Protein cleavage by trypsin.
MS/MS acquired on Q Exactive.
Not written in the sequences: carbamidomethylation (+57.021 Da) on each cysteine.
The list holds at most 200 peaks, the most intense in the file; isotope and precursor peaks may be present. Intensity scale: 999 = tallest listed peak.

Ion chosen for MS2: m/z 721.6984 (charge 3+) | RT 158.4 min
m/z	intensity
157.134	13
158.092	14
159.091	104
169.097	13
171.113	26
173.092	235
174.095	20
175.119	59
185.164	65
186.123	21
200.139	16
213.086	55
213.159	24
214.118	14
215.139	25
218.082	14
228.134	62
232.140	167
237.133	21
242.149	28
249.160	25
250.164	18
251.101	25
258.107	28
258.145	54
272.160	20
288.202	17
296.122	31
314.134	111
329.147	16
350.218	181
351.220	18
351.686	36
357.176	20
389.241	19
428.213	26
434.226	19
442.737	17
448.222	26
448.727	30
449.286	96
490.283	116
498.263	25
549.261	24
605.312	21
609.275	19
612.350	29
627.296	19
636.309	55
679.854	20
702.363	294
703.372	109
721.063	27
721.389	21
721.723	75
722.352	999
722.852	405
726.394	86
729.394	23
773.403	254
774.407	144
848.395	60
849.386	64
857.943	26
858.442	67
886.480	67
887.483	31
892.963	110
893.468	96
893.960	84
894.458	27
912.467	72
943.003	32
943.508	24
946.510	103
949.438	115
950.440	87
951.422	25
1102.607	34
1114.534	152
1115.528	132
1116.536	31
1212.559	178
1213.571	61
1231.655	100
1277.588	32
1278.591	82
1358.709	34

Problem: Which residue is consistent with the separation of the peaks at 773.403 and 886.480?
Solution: The difference is 113.077, which corresponds to leucine or isoleucine (L/I), residue mass 113.084.

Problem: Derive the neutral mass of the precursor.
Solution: 2162.073 Da [(m/z − 1.00728) × 3].

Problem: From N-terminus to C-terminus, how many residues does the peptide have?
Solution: Number of residues: 18.

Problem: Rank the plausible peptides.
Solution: VLHVYNWSDYIAPDTLEK, probability 99%

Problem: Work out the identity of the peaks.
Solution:
y3	389.241
y4	490.283
y5	605.312
y6	702.363
y6^2	351.686
y7	773.403
y8	886.480
b2	213.159
b3	350.218
b4	449.286
b5	612.350
b6	726.394
b7	912.467
b9	1114.534
b10	1277.588
y2-18	258.145
y4-17^2	237.133
y14-17^2	849.386
b7-17^2	448.222
b9-17^2	549.261
a2	185.164
internal AP	169.097
internal PD	213.086
internal TL	215.139
internal PDT-18	296.122
internal PDT	314.134
imm W	159.091
b3 M+1	351.220
y6 M+1	703.372
y7 M+1	774.407
y8 M+1	887.483
b9 M+1	1115.528
b9 M+2	1116.536